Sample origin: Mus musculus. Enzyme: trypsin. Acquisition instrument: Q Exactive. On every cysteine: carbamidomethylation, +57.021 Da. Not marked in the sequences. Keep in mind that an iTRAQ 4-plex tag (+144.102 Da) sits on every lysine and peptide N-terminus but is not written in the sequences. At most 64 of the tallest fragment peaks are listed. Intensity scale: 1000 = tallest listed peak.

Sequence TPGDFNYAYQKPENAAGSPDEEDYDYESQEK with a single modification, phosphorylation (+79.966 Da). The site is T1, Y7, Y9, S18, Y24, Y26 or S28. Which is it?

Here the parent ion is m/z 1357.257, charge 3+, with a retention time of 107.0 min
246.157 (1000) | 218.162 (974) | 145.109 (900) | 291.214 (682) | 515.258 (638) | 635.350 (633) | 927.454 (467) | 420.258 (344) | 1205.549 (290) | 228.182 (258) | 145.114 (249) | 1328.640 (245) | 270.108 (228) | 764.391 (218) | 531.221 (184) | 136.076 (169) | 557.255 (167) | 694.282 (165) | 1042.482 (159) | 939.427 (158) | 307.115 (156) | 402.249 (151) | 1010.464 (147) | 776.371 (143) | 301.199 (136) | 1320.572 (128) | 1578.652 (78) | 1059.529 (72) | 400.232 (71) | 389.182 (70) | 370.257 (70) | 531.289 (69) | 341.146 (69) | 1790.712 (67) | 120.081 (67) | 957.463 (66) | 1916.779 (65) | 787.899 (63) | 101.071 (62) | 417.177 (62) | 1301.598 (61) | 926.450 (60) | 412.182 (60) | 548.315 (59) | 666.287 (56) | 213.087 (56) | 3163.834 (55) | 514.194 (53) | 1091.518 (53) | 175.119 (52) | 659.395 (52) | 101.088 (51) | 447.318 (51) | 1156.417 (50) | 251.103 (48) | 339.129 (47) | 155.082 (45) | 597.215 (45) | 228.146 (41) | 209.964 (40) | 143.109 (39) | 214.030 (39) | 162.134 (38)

The site is S18, and the peptide is written TPGDFNYAYQKPENAAGS[Phospho]PDEEDYDYESQEK. y8+ at 1205.549, y9+ at 1320.572 and y11+ at 1578.652 will fit S18 but will not fit Y24. The ion evidence from y6+ at 927.454, y7+ at 1042.482 and y8+ at 1205.549 matches a modified S18 and not a modification on Y26. The modification must be on S18, not on Y9, to fit b14++ at 957.463 and b10+ at 1301.598.

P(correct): 99%
Interpreted peaks: 101.071 is imm. Q, 120.081 is imm. F, 136.076 is imm. Y, 145.109 is intact tag, 155.082 is internal PG, 213.087 is internal PD, 218.162 is a1+, 246.157 is b1+, 270.108 is internal PGD, 291.214 is y1+, 341.146 is internal PEN, 370.257 is internal KP, 400.232 is b3+, 402.249 is y2-H2O+, 412.182 is internal PENA, 417.177 is internal PGDF, 420.258 is y2+, 515.258 is b4+, 531.221 is internal PGDFN, 531.289 is y3-NH3+, 548.315 is y3+, 635.350 is y4+, 694.282 is internal PGDFNY, 764.391 is y5+, 776.371 is b6+, 927.454 is y6+, 939.427 is b7+, 957.463 is b14++, 1010.464 is b8+, 1042.482 is y7+, 1091.518 is b18-H3PO4++, 1205.549 is y8+, 1301.598 is b10+, 1320.572 is y9+, 1578.652 is y11+, 1916.779 is y15-H3PO4+